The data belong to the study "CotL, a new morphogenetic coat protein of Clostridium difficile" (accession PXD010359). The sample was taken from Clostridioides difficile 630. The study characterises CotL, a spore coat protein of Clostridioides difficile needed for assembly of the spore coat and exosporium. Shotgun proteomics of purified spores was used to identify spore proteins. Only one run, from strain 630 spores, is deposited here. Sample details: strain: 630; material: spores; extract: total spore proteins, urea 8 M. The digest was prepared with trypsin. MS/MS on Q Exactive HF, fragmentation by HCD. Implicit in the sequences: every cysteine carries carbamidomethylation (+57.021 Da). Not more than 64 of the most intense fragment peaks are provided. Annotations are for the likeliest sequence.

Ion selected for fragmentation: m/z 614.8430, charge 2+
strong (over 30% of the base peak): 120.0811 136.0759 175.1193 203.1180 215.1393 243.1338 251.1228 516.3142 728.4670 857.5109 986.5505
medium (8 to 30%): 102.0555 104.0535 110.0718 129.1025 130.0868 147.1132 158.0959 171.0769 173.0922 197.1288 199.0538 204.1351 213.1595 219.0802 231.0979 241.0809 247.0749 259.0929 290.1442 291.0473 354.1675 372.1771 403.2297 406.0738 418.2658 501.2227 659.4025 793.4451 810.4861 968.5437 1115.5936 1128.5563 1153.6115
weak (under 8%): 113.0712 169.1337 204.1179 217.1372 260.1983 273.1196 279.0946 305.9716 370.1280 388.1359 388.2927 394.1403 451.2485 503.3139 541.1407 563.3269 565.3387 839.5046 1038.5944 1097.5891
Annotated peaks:
| m/z | ion |
|---|---|
| 986.5505 | y(8) |
| 215.1393 | a(2) |
| 243.1338 | b(2) |
| 516.3142 | y(4) |
| 857.5109 | y(7) |
| 175.1193 | y(1) |
| 728.4670 | y(6) |
| 403.2297 | y(3) |
| 372.1771 | b(3) |
| 259.0929 | EE internal |
| 1115.5936 | y(9) |
| 102.0555 | Imm-E |
| 241.0809 | EE-H2O internal |
| 968.5437 | y(8)-H2O |
| 290.1442 | y(2) |
| 501.2227 | b(4) |
| 213.1595 | LV internal |
| 354.1675 | b(3)-H2O |
| 231.0979 | EE-CO internal |
| 388.1359 | EEE internal |
| 1097.5891 | y(9)-H2O |
| 839.5046 | y(7)-H2O |
| 273.1196 | y(2)-NH3 |
Best match: LEEELVLLDR (99%)
Modified residues: none
Elemental formula: C54H93N13O19
Theoretical neutral mass: 1227.6711 Da
Error: +0.3 ppm
Cleavages seen: 8 of 9
Species: Clostridioides difficile
Neutral mass: 1227.671 Da
Order not shown by the fragments: L5-V6
Probable co-eluting peptide: FMDMYDLDAHVDKIK [z=3] - y(1) 147.1132, y(2) 260.1983, y(3) 388.2927, b(3) 394.1403, y(7) 810.4861, y(9) 1038.5944